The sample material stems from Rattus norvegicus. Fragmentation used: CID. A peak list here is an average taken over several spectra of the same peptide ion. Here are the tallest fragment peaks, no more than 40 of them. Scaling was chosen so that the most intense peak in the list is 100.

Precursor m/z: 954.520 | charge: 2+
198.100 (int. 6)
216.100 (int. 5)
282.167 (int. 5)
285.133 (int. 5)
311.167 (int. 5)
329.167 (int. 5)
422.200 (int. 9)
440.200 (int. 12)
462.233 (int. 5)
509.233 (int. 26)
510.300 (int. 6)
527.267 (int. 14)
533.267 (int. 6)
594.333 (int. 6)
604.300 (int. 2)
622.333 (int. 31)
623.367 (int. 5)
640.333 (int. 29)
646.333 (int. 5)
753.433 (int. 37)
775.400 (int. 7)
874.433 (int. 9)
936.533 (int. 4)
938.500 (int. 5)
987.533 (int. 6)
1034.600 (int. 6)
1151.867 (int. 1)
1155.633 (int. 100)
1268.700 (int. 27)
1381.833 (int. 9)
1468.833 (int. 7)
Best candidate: Q(-17.03)LSQSLLPAIVELAEDAK
Probability correct: 99%
Calculated mass: 1907.0252 Da
Matched intensity: 88%
Organism: Rattus norvegicus
Order taken from the database: Q1-Q4, P8-A9, E15-K18
Annotated peaks:
216.100  int SQ
422.200  b4-18
440.200  b4
462.233  y4
509.233  b5-18
510.300  int PAIVE
527.267  b5
533.267  y5
622.333  b6-18
640.333  b6
646.333  y6
753.433  b7
775.400  y7
874.433  y8
987.533  y9
1034.600  b10
1155.633  y11
1268.700  y12
1381.833  y13
1468.833  y14